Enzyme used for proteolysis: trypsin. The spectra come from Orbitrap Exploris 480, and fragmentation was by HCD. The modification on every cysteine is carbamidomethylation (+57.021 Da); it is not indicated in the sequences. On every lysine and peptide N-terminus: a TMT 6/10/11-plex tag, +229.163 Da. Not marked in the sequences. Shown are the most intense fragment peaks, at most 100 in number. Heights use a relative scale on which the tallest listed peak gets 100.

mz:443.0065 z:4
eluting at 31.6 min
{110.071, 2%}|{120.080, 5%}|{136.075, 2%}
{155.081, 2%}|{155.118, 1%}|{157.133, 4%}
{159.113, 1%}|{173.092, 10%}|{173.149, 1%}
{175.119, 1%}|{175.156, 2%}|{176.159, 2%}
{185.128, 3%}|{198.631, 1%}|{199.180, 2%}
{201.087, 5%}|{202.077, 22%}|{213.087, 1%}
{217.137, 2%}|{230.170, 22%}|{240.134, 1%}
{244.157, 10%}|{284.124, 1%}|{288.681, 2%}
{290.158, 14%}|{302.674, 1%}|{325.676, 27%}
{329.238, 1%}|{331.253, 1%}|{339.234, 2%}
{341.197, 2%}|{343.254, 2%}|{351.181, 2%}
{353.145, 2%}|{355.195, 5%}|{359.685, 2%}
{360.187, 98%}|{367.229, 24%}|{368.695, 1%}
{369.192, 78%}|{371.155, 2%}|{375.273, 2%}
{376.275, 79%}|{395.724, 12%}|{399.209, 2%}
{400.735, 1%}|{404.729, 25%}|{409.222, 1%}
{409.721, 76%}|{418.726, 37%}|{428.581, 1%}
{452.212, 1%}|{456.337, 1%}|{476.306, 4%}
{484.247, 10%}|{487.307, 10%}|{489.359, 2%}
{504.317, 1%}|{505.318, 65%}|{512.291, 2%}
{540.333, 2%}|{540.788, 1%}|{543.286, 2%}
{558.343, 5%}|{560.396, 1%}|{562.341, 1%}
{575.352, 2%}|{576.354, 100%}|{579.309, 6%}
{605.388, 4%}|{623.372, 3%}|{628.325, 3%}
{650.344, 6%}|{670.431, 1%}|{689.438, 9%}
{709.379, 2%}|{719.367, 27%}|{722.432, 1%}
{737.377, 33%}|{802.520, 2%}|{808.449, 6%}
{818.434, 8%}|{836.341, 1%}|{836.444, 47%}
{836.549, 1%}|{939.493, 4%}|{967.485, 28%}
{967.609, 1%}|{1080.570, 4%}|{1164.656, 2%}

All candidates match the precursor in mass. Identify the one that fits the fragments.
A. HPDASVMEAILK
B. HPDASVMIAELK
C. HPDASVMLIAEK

C (HPDASVMLIAEK). Compare the matched b and y ions: 14 for A, 17 for B and 19 for C.

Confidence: secure
Annotation: {"110.07": "immonium H", "157.13": "internal-IA-CO", "173.09": "internal-AE-CO", "185.13": "internal-IA", "201.09": "internal-AE", "213.09": "internal-PD", "230.17": "cleaved tag", "244.16": "y2-H2O(2+)", "284.12": "internal-PDA", "288.68": "y3(2+)", "290.16": "b3(2+)", "325.68": "b4(2+)", "339.23": "a1", "360.19": "b5-H2O(2+)", "367.23": "b1", "369.19": "b5(2+)", "371.16": "internal-PDAS", "376.28": "y1", "409.72": "b6-H2O(2+)", "418.73": "b6(2+)", "484.25": "b7(2+)", "487.31": "y2-H2O", "505.32": "y2", "540.79": "b8(2+)", "558.34": "y3-H2O", "576.35": "y3", "579.31": "b3", "650.34": "b4", "689.44": "y4", "709.38": "a5", "719.37": "b5-H2O", "737.38": "b5", "802.52": "y5", "808.45": "a6", "818.43": "b6-H2O", "836.44": "b6", "939.49": "a7", "967.49": "b7", "1080.57": "b8"}